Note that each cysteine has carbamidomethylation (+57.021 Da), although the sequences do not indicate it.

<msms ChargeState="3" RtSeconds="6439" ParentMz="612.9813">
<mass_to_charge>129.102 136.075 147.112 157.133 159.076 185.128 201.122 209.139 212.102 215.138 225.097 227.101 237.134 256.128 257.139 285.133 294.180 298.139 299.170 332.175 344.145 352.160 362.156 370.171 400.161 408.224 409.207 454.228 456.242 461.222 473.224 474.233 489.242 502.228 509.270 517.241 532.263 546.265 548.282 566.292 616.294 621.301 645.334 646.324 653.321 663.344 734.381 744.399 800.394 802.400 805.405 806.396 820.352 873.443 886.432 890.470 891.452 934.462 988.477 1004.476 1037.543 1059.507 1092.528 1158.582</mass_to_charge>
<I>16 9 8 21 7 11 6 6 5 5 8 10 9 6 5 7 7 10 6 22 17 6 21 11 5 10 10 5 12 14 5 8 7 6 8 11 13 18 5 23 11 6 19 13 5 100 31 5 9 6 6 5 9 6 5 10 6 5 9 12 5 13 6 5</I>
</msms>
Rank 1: AINPEAGFFGVAPGTNFK, 0.99
Mods: none
Chemical formula: C86H125N21O24
Calculated mass: 1835.9206 Da
Matched intensity: 59%
Neutral mass: 1835.922 Da
Peak assignments: 129.102 y1-H2O, 147.112 y1, 157.133 a2, 159.076 GT internal, 185.128 b2, 212.102 NP internal, 227.101 PE internal, 256.128 PGT internal, 294.180 y2, 298.139 PEA internal, 299.170 b3, 332.175 y6++, 370.171 PGTN internal, 408.224 y3, 454.228 INPE internal, 502.228 PEAGF internal, 509.270 y4, 517.241 PGTNF internal, 548.282 y5-H2O, 566.292 y5, 645.334 y6-H2O, 646.324 y6-NH3, 653.321 b7, 663.344 y6, 734.381 y7, 800.394 b8, 873.443 y9-NH3, 890.470 y9, 1004.476 b10, 1037.543 y10

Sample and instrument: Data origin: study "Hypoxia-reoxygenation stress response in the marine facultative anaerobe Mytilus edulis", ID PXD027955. The biological source of the sample is Mytilus edulis. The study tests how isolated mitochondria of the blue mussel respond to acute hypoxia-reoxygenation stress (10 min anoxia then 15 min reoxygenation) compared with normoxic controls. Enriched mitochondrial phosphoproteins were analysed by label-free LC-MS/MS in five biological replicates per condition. Conditions of this sample: material: digestive gland mitochondria; extract: phosphoprotein enrichment; treatment: normoxic control. Protease for the digest: trypsin. For these measurements the instrument was Q Exactive.